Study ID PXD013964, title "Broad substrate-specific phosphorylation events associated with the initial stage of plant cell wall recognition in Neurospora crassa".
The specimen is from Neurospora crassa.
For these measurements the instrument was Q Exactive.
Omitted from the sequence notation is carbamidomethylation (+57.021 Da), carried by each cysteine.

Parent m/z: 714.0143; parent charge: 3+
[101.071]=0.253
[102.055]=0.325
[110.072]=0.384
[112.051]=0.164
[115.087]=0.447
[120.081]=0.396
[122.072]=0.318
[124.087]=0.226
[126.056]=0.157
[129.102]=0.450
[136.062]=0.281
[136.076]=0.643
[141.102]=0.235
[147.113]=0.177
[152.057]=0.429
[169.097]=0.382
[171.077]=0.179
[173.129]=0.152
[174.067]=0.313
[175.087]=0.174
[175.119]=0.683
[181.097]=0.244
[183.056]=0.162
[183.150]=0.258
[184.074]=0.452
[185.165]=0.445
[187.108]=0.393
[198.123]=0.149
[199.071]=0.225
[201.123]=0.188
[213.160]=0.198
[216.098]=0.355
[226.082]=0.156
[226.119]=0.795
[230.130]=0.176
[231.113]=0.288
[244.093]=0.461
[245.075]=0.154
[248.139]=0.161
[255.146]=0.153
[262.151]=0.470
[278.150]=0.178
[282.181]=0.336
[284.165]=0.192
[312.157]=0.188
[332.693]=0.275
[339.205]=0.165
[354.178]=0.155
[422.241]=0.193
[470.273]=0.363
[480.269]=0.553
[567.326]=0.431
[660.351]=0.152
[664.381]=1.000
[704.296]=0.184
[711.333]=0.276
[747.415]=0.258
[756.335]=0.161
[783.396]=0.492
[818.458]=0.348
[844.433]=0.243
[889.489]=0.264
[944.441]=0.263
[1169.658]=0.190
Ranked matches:
1. NEADPALLESLAAT(ph)PPPPTR (0.98)
Calculated monoisotopic mass: 2139.0249 Da
Cleavages seen: 6 of 19
Order taken from the database: N1-E2, A3-L7, L8-T14, P17-T19
Fragment matches: 175.119 [y1]; 470.273 [y4]; 567.326 [y5]; 284.165 [y5^2+]; 664.381 [y6]; 332.693 [y6^2+]; 244.093 [b2]; 711.333 [b7]; 747.415 [y7-H3PO4]; 818.458 [y8-H3PO4]; 889.489 [y9-H3PO4]; 226.082 [b2-H2O]; 216.098 [a2]; 282.181 [int. PAL]; 102.055 [imm(E)]